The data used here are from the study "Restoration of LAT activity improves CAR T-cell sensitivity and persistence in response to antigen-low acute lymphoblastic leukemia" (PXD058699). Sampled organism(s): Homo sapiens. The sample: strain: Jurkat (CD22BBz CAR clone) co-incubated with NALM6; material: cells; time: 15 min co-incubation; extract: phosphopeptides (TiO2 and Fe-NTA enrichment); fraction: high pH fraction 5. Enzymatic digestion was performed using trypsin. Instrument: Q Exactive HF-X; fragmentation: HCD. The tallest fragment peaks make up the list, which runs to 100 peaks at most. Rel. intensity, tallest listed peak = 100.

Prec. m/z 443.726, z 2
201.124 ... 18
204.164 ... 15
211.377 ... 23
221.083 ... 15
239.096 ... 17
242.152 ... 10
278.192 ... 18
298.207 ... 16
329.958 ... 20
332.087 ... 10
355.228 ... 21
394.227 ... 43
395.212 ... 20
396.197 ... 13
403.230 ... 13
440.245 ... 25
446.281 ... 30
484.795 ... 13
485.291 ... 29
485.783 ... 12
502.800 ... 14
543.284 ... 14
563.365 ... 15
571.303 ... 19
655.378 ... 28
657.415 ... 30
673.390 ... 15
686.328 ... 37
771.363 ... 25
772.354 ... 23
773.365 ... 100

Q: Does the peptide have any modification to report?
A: Reportable modification: yes; a SILAC label on K8.

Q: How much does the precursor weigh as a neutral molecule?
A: 885.437 Da, from (m/z − 1.00728) × 2.

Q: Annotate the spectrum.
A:
y2 +FK[+4.0251]: 298.207
y3 +G: 355.228
y5 +SE: 571.303
y6 +D: 686.328
y7 +S: 773.365
b2 +IS: 201.124

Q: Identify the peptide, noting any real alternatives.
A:
1) ISDSEGFK[+4.0251] [confident, 99%]

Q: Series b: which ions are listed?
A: b2.

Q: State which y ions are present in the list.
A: y2, y3, y5, y6 and y7.

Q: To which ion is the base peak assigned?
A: The identity of the m/z 773.365 peak is y7: the last 7 residues (SDSEGFK), charge 1+.

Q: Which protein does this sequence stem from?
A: Splicing factor, proline- and glutamine-rich (SFPQ, P23246), residues 272 to 279.